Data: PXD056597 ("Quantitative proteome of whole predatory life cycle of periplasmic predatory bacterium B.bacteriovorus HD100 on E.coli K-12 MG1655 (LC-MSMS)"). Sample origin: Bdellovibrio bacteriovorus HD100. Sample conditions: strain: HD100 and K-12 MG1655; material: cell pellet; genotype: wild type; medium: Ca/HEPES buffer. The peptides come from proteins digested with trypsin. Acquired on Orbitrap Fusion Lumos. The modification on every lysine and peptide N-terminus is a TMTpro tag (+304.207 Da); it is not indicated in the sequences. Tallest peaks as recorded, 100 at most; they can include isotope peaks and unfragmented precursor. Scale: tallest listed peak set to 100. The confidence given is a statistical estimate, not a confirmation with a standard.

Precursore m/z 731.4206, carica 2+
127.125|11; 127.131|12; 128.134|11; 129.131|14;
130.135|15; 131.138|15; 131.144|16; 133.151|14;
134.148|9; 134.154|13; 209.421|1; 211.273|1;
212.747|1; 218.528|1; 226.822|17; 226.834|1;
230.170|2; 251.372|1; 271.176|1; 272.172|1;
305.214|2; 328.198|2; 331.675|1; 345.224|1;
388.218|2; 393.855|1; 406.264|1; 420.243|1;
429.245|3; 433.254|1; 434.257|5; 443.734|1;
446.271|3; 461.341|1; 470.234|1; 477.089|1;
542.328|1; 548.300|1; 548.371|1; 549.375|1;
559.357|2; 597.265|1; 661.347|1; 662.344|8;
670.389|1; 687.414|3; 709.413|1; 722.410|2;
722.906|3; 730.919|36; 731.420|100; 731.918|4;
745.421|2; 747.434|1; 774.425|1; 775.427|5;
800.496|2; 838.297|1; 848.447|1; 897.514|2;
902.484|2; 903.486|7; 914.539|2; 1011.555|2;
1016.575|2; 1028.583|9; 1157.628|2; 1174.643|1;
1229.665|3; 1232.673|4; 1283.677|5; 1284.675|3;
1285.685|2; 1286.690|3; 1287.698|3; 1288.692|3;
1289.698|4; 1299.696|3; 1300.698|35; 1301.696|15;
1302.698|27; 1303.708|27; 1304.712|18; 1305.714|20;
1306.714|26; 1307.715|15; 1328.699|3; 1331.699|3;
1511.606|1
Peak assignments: 345.224 -> y3+ +GLR, 446.271 -> y4+ +T, 559.357 -> y5+ +L, 687.414 -> y6+ +Q, 800.496 -> y7+ +I, 914.539 -> y8+ +N, 1028.583 -> y9+ +N, 434.257 -> b1+ +E, 548.300 -> b2+ +N, 662.344 -> b3+ +N, 775.427 -> b4+ +I, 903.486 -> b5+ +Q, 1016.575 -> b6+ +L, 1174.643 -> b8+ +TG, 271.176 -> y2-NH3+, 328.198 -> y3-NH3+, 429.245 -> y4-NH3+, 542.328 -> y5-NH3+, 670.389 -> y6-NH3+, 897.514 -> y8-NH3+, 1011.555 -> y9-NH3+, 406.264 -> a1+, 747.434 -> a4+, 722.410 -> precursor-H2O++, 722.906 -> precursor-NH3++, 731.420 -> precursor++, 470.234 -> internal NNIQ, 305.214 -> whole tag, 127.125 -> reporter ion, 127.131 -> reporter ion, 128.134 -> reporter ion, 129.131 -> reporter ion, 130.135 -> reporter ion, 131.138 -> reporter ion, 131.144 -> reporter ion, 133.151 -> reporter ion, 134.148 -> reporter ion, 134.154 -> reporter ion, 731.918 -> precursor++ 13C
Sequence: ENNIQLTGLR, 99%
Chemical formula: C56[13C]7H109N17[15N]2O20
Theoretical neutral mass: 1460.8272 Da
Share of listed intensity explained: 50%
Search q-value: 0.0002
Precursor neutral mass: 1460.827 Da